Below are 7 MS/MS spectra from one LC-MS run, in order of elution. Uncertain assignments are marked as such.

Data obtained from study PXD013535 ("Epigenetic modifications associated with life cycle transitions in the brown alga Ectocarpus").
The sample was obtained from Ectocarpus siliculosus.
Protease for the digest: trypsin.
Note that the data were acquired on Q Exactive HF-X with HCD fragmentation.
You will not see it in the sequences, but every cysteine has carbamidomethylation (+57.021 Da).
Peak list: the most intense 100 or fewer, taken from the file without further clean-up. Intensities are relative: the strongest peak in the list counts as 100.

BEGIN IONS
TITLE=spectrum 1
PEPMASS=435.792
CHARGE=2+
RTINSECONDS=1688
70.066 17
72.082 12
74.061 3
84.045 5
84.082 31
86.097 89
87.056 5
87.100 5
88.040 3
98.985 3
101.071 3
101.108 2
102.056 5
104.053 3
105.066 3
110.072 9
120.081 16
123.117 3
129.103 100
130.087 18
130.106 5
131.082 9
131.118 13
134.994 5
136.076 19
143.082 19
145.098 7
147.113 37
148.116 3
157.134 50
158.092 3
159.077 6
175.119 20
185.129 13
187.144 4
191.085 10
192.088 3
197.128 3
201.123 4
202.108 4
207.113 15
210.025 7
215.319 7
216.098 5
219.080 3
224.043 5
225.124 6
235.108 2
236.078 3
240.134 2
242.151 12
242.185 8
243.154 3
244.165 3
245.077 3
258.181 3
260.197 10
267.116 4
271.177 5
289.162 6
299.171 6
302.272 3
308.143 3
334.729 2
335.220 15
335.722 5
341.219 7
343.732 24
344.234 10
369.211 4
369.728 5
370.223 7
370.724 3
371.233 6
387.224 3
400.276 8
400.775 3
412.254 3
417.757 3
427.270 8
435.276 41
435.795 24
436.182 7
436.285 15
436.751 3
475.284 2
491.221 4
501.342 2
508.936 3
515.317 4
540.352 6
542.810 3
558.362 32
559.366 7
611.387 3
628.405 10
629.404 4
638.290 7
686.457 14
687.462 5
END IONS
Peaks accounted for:
y1: 147.113
y2: 260.197
y5: 501.342
y6: 558.362
y7: 686.457
y7(2+): 343.732
y8(2+): 400.276
b2: 185.129
b7: 611.387
y1-H2O: 129.103
y1-NH3: 130.087
y2-H2O: 242.185
y7-NH3(2+): 335.220
a2: 157.134
prec(2+): 435.795
internal AGL: 242.151
internal GAGL: 299.171
imm(K-NH3): 84.082
imm(L/I): 86.097
imm(K): 101.108
imm(L/I) 13C: 87.100
y1-H2O 13C: 130.106
y1 13C: 148.116
internal AGL 13C: 243.154
y7-NH3(2+) 13C: 335.722
y7(2+) 13C: 344.234
y8(2+) 13C: 400.775
y6 13C: 559.366
y7 13C: 687.462
Candidates, best first:
1) ALKGAGLLK (strong)
Calculated mass: 869.5698 Da
Observed mass: 869.569 Da

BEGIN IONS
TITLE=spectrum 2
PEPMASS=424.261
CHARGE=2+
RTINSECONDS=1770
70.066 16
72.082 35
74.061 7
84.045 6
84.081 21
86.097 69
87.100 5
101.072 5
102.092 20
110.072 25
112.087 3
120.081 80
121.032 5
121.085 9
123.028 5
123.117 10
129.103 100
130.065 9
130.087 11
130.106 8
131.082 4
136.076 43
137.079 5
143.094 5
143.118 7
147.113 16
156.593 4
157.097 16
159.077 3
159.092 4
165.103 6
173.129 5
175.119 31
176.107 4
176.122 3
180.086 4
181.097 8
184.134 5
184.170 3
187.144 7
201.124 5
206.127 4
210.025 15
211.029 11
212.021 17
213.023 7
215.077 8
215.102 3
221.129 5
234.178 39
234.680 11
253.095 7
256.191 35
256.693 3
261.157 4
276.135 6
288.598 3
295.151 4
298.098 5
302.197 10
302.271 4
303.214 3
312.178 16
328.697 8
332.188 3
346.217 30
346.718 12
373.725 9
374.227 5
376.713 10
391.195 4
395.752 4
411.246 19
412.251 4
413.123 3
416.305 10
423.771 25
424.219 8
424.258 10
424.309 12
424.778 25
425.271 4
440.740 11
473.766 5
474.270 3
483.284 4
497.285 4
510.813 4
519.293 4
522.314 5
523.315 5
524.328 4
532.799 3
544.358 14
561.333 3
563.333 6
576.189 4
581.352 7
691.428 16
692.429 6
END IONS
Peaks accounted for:
y1: 147.113
y2: 303.214
y3: 416.305
y4: 544.358
y5: 691.428
y5(2+): 346.217
y6(2+): 395.752
b2: 157.097
y1-NH3: 130.087
a2: 129.103
imm(V): 72.082
imm(Q-NH3): 84.045
imm(K-NH3): 84.081
imm(L/I): 86.097
imm(Q): 101.072
imm(R-NH3): 112.087
imm(F): 120.081
imm(L/I) 13C: 87.100
imm(F) 13C: 121.085
a2 13C: 130.106
y5(2+) 13C: 346.718
y5 13C: 692.429
Candidates, best first:
1) GVFQLRK (strong)
Calculated mass: 846.5076 Da
Observed mass: 846.507 Da

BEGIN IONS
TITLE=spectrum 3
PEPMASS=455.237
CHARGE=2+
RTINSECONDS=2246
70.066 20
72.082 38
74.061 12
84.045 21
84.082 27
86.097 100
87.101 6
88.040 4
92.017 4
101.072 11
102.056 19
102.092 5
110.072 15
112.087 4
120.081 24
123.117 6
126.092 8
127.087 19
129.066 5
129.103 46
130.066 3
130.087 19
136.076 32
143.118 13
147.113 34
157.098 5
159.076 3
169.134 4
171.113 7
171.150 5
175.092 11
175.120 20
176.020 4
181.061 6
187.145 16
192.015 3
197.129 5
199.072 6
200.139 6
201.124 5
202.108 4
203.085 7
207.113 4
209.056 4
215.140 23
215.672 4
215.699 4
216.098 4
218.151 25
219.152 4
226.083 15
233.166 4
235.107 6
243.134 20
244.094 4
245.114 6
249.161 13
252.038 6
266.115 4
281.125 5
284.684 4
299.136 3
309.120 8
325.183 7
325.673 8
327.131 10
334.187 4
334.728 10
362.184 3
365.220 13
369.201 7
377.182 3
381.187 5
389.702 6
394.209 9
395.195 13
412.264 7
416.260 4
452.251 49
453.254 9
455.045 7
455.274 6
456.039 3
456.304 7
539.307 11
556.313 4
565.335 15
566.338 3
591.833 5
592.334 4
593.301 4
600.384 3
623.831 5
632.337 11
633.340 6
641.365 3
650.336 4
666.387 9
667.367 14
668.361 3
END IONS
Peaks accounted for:
y1: 147.113
y2: 218.151
y3: 365.220
y4: 452.251
y5: 565.335
y6: 666.387
b2: 244.094
y1-H2O: 129.103
y1-NH3: 130.087
y2-H2O: 200.139
y2-NH3: 201.124
y6-NH3(2+): 325.183
b2-H2O: 226.083
b3-H2O: 327.131
a1: 102.056
a2: 216.098
imm(T): 74.061
imm(E-H2O): 84.045
imm(K-NH3): 84.082
imm(L/I): 86.097
imm(F): 120.081
imm(L/I) 13C: 87.101
y2 13C: 219.152
y4 13C: 453.254
y5 13C: 566.338
Candidates, best first:
1) ENTLSFAK (strong)
Calculated mass: 908.4603 Da
Observed mass: 908.459 Da

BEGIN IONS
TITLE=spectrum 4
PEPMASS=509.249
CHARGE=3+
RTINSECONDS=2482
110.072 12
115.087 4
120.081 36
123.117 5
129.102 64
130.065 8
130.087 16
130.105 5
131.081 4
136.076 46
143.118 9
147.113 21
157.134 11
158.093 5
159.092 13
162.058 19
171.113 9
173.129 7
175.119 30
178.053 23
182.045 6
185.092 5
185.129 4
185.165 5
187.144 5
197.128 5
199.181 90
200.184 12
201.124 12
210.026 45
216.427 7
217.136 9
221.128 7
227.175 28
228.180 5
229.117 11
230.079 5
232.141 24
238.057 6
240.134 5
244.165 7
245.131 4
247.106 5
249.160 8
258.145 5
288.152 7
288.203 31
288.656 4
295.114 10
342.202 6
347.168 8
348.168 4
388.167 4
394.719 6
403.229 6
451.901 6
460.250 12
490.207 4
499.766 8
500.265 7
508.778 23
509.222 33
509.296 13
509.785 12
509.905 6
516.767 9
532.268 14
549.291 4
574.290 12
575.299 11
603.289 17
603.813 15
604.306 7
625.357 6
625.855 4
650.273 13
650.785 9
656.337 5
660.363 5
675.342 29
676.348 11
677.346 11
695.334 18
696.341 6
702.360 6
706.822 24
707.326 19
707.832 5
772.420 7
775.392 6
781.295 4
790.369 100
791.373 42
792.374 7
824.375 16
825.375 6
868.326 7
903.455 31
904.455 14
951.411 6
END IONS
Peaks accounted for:
y1: 175.119
y2: 288.203
y3: 403.229
y4: 532.268
y5: 695.334
y6: 824.375
b5: 490.207
b6: 603.289
b7: 702.360
y1-NH3: 158.093
a6: 575.299
imm(Y): 136.076
y5 13C: 696.341
y6 13C: 825.375
Candidates, best first:
1) SKGCGIVEYEDIR (very strong)
Calculated mass: 1524.7242 Da
Observed mass: 1524.725 Da

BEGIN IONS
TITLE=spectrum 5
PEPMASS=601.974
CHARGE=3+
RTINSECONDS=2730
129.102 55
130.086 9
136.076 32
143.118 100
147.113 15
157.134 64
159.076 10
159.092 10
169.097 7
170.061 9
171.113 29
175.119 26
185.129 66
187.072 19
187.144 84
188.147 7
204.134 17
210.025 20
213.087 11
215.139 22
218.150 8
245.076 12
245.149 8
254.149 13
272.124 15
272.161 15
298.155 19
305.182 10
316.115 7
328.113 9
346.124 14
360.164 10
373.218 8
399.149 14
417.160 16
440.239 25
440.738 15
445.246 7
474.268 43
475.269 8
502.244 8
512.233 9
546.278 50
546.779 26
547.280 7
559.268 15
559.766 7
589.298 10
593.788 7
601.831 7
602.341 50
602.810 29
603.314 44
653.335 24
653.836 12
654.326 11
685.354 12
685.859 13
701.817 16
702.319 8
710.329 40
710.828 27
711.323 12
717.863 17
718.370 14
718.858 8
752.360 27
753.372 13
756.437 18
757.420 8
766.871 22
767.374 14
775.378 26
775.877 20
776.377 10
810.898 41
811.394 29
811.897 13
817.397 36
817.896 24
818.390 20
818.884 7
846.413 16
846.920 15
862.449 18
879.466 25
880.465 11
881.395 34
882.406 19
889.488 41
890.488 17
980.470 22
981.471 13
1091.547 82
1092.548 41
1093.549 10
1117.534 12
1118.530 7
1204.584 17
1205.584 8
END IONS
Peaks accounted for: none made
Candidates, best first: unidentified
Observed mass: 1802.900 Da

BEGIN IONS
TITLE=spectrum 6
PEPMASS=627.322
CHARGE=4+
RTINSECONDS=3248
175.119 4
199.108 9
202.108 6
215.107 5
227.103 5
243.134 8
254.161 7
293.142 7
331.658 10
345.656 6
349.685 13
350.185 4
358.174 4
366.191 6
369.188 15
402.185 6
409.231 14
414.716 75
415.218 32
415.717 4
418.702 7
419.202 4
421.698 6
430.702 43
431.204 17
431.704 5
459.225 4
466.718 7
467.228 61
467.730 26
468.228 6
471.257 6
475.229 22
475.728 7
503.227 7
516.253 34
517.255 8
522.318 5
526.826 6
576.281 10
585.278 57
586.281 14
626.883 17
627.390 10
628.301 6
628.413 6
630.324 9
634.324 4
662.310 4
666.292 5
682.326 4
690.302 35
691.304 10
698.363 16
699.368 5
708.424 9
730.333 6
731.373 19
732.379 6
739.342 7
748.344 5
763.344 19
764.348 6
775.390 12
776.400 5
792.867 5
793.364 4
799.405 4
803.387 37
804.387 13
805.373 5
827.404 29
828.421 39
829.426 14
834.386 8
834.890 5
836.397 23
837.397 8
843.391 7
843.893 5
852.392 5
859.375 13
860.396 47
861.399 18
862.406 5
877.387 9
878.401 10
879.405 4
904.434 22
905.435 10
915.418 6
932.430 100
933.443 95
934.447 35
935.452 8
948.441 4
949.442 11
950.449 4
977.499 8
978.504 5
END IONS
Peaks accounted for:
y1: 175.119
y3: 409.231
y4: 522.318
y6: 708.424
y18(3+): 698.363
b6: 630.324
b14(2+): 792.867
b15(2+): 843.391
b4-NH3(2+): 199.108
b13-H2O(2+): 748.344
b15-H2O(2+): 834.386
b14(2+) 13C: 793.364
b15-H2O(2+) 13C: 834.890
b15(2+) 13C: 843.893
Candidates, best first:
1) KLDGSEFSNRYDTATISVLPHR (weak)
Observed mass: 2505.259 Da

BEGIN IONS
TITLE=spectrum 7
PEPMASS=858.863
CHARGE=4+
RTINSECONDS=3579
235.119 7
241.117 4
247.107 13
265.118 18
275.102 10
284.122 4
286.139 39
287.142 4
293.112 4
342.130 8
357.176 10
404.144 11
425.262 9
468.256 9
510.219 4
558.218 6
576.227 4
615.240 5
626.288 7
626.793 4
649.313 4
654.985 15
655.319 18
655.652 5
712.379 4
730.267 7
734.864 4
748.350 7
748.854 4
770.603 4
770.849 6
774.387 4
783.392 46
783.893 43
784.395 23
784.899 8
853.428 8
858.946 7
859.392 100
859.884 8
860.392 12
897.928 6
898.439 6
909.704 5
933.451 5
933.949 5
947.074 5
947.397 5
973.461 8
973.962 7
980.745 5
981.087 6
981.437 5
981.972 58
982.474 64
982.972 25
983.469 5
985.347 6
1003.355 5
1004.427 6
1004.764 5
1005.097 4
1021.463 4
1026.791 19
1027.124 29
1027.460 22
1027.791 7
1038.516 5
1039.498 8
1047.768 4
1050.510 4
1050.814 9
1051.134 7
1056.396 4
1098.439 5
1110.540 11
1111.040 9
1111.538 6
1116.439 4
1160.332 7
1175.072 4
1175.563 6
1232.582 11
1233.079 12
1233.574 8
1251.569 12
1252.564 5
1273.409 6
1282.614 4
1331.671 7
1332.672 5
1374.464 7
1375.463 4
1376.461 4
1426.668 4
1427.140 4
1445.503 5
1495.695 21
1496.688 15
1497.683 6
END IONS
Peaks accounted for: none made
Candidates, best first: no reliable match
Observed mass: 3431.423 Da